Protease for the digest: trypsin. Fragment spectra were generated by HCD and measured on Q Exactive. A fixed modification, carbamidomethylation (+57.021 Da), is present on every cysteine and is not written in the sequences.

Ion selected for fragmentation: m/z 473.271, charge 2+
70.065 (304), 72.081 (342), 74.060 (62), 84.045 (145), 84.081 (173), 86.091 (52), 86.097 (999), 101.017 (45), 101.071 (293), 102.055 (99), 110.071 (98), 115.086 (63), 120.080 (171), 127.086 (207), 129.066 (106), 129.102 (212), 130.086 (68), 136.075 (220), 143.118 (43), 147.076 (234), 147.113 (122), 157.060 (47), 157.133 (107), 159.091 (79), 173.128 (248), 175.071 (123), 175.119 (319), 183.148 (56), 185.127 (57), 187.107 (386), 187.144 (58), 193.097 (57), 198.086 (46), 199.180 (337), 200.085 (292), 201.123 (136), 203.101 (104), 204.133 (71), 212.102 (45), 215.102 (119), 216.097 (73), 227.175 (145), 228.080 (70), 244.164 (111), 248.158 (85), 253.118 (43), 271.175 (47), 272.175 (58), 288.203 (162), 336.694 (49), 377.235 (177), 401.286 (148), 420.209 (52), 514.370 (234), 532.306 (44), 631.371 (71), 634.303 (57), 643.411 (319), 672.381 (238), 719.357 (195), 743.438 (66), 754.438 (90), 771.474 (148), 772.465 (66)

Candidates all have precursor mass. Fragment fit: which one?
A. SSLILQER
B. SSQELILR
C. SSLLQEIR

Final answer: B, SSQELILR. Matched b and y ions: 3 for A, 7 for B and 4 for C.

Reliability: near certain, 99%
Peak annotations: 86.097 [Imm-L/I]; 175.119 [y(1)]; 643.411 [y(5)]; 101.071 [Imm-Q]; 147.076 [a(2)]; 514.370 [y(4)]; 377.235 [y(6)-H2O 2+]; 288.203 [y(2)]; 771.474 [y(6)]; 401.286 [y(3)]; 84.045 [Imm-E-H2O]; 175.071 [b(2)]; 102.055 [Imm-E]; 754.438 [y(6)-NH3]; 271.175 [y(2)-NH3]; 157.060 [b(2)-H2O]